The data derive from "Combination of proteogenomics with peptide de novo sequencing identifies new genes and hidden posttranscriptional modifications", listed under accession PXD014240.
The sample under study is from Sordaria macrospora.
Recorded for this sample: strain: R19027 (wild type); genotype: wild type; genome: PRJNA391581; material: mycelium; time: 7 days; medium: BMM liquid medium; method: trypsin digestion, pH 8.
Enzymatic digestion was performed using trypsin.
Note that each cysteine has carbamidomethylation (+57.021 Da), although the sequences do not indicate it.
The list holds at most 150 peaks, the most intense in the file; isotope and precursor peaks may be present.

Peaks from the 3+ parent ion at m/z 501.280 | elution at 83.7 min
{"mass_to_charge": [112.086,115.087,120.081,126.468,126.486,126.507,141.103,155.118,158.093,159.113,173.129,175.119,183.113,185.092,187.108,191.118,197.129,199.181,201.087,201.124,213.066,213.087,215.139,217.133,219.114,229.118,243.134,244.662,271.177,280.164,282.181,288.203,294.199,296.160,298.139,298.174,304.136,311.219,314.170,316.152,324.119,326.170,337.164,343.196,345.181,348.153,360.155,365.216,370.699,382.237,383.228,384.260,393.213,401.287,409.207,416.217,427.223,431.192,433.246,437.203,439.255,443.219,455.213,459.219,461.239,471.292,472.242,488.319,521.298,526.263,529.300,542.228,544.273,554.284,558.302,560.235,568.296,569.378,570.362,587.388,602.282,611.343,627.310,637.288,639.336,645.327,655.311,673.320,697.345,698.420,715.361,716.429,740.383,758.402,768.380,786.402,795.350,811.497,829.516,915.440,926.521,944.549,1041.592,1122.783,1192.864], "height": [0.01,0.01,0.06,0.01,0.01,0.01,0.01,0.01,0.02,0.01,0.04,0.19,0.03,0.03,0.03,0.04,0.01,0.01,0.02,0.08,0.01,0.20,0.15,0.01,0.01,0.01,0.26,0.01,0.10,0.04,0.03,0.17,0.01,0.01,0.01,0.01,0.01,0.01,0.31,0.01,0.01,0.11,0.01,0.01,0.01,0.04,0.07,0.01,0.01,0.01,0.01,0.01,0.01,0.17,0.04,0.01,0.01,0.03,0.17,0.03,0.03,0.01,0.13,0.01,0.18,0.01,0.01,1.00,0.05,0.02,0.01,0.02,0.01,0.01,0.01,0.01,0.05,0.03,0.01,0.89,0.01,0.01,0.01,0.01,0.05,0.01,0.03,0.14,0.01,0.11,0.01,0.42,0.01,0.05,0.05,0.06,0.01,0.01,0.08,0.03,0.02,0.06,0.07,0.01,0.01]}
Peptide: LEAFPDLEVSIIR - 99%
Chemical formula: C69H112N16O21; Calculated mass: 1500.8188 Da; Share of listed intensity explained: 89%; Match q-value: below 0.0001; Precursor neutral mass: 1500.818 Da; Order not fixed by the main ion series: L1-E2
Peak labels: 112.086: Imm-R-NH3 | 120.081: Imm-F | 158.093: y1-NH3+ | 159.113: int. VS-CO | 173.129: int. SI-CO | 175.119: y1+ | 183.113: int. SI-H2O | 185.092: int. PD-CO | 187.108: int. VS | 191.118: int. AF-CO | 201.087: int. EA | 201.124: int. SI | 213.087: int. PD | 215.139: a2+ | 219.114: int. AF | 229.118: int. DL | 243.134: b2+ | 244.662: y4++ | 271.177: y2-NH3+ | 288.203: y2+ | 294.199: y5++ | 296.160: b3-H2O+ | 298.139: int. EVS-H2O | 314.170: b3+ | 316.152: int. EVS | 326.170: int. PDL | 348.153: int. EAF | 360.155: int. FPD | 384.260: y3-NH3+ | 401.287: y3+ | 431.192: int. AFPD | 433.246: a4+ | 455.213: int. PDLE | 461.239: b4+ | 471.292: y4-NH3+ | 488.319: y4+ | 521.298: y9++ | 554.284: int. PDLEV | 569.378: y5-H2O+ | 570.362: y5-NH3+ | 587.388: y5+ | 645.327: a6+ | 655.311: b6-H2O+ | 673.320: b6+ | 698.420: y6-H2O+ | 716.429: y6+ | 786.402: b7+ | 811.497: y7-H2O+ | 829.516: y7+ | 915.440: b8+ | 926.521: y8-H2O+ | 944.549: y8+ | 1041.592: y9+